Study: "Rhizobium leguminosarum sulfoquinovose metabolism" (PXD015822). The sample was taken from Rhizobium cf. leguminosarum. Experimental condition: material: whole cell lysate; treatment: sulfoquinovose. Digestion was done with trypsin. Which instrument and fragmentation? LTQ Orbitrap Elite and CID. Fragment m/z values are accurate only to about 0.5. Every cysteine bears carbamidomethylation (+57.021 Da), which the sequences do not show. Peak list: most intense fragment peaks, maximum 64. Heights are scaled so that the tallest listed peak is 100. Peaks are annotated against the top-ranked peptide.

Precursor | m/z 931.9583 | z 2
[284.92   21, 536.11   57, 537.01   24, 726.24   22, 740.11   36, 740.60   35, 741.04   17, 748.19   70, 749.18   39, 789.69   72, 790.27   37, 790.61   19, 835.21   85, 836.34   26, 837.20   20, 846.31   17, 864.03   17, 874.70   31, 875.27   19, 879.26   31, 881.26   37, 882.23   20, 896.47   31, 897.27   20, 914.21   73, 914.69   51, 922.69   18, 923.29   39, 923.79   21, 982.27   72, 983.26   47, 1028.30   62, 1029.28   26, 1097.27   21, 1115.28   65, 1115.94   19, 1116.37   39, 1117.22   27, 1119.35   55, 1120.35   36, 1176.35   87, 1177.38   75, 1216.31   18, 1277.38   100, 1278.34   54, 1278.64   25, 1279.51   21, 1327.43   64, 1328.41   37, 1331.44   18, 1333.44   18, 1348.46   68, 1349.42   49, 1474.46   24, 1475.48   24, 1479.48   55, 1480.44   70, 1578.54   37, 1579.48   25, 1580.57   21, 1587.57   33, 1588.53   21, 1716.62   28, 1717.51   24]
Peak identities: y4 at 536.11, y6 at 748.19, y7 at 835.21, y8 at 982.27, y9 at 1119.35, y10 at 1176.35, y11 at 1277.38, y12 at 1348.46, y13 at 1479.48, y13++ at 740.11, y14 at 1578.54, y14++ at 789.69, y15++ at 846.31, y16++ at 874.70, b3 at 284.92, b9 at 881.26, b10 at 1028.30, b11 at 1115.28, b13 at 1327.43, b14 at 1474.46, b15 at 1587.57, b16 at 1716.62, y12-NH3 at 1331.44, b8-H2O at 726.24, b11-H2O at 1097.27, precursor-H2O++ at 922.69, precursor-NH3++ at 923.79, y4 M+1 at 537.01, y6 M+1 at 749.18, y7 M+1 at 836.34, b9 M+1 at 882.23, y8 M+1 at 983.26, b10 M+1 at 1029.28, y9 M+1 at 1120.35, y10 M+1 at 1177.38, y11 M+1 at 1278.34, b13 M+1 at 1328.41, y12 M+1 at 1349.42, b14 M+1 at 1475.48, y14 M+1 at 1579.48, b15 M+1 at 1588.53, b16 M+1 at 1717.51
Likeliest peptide: NGLVMATGHFSPDFLEK [99%]
Formula: C84H127N21O25S
Calculated monoisotopic mass: 1861.9033 Da
Precursor error: -0.7 ppm
Bonds covered: 15 of 16
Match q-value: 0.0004
Observed mass: 1861.902 Da
Residues the ladder does not order: P12-D13